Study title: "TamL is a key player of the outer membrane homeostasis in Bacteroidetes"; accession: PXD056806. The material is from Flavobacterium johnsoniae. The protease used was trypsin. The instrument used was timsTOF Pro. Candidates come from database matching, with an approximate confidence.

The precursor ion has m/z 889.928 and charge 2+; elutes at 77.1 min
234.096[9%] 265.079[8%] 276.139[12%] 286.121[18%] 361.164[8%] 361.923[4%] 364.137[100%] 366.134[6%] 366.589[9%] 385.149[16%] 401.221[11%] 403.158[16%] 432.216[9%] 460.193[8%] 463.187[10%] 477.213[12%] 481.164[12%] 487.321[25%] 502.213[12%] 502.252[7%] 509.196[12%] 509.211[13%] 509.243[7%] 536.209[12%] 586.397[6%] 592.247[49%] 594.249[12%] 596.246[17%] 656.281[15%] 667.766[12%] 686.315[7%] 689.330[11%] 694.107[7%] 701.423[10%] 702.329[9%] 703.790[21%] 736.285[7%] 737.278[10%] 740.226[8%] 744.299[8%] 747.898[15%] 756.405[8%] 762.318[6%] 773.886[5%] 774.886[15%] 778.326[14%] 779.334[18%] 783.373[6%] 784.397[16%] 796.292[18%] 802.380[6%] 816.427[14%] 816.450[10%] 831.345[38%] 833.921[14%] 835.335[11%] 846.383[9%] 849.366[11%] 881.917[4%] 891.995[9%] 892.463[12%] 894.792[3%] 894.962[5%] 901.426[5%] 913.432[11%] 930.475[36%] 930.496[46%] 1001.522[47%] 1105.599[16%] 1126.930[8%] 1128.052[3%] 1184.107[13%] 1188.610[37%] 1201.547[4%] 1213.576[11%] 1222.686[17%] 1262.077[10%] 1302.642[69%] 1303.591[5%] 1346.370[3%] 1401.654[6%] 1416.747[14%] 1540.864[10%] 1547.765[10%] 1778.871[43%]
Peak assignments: 487.321 -> y4; 586.397 -> y5; 701.423 -> y6; 816.450 -> y7; 930.496 -> y8; 1001.522 -> y9; 1302.642 -> y11; 773.886 -> y13++; 364.137 -> b3; 477.213 -> b4; 592.247 -> b5; 778.326 -> b6; 849.366 -> b7; 831.345 -> b7-H2O
Best match: TMMIDWANDDVNLLK
Confidence in the match: confident, 99%
Modified residues: none; Cleavages seen: 10 of 14; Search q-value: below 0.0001; Protein: Ketol-acid reductoisomerase (NADP(+)) (ilvC, A5FFY3); Observed mass: 1777.841 Da; Residues the ladder does not order: T1-M2, N12-K15